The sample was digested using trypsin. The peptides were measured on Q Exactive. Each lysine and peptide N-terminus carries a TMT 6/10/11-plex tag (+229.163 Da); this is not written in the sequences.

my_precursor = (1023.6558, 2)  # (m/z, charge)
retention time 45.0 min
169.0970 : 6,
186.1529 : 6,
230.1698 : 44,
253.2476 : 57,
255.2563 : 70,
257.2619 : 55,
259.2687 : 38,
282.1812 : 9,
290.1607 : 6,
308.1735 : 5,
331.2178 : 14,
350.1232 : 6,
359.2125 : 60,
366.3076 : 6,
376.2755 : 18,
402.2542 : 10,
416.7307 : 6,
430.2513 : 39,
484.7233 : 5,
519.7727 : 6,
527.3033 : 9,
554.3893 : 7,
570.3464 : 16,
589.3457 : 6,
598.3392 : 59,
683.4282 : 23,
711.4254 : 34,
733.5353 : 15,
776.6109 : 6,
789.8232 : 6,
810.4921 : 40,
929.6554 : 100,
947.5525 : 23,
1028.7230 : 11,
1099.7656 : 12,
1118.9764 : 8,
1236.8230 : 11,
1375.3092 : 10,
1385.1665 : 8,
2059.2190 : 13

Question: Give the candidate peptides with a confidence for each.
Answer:
* EAPAIVHAVPVKK: 99%

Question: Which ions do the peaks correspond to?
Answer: [(169.0970, "AP internal"), (230.1698, "tag ion"), (282.1812, "PAI internal"), (308.1735, "VHA internal"), (331.2178, "a1"), (359.2125, "b1"), (376.2755, "y1"), (402.2542, "a2"), (430.2513, "b2"), (527.3033, "b3"), (554.3893, "PVK internal"), (570.3464, "a4"), (589.3457, "PAIVHA internal"), (598.3392, "b4"), (683.4282, "a5"), (711.4254, "b5"), (733.5353, "y2"), (810.4921, "b6"), (929.6554, "y4"), (947.5525, "b7"), (1028.7230, "y5"), (1099.7656, "y6"), (1236.8230, "y7")]

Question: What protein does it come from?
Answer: Cupin type-1 domain-containing protein (KIW84_024656, A0A9D5BCZ9, Pisum sativum), residues 205 to 217.